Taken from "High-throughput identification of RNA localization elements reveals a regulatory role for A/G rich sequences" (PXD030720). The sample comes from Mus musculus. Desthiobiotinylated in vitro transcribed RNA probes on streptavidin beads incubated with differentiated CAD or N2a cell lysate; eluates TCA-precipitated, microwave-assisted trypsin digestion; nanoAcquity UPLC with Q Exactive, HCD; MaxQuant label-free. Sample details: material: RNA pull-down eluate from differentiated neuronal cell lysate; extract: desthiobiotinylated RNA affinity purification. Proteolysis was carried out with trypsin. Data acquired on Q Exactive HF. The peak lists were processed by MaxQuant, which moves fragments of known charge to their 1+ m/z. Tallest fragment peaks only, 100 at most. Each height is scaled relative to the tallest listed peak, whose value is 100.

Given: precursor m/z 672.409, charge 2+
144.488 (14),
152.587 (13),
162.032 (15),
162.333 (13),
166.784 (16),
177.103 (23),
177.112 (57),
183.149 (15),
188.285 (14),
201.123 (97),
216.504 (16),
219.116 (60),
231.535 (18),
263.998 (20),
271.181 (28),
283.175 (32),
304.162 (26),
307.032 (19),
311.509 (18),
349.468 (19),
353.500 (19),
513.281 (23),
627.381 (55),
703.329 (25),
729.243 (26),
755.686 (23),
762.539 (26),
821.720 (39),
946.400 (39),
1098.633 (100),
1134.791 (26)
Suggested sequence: VM(ox)KKLTLNPGVK
Estimated confidence: toss-up
Close rivals: none
Labelled peaks: {"y6": 627.381, "b10": 1098.633, "a2": 219.116}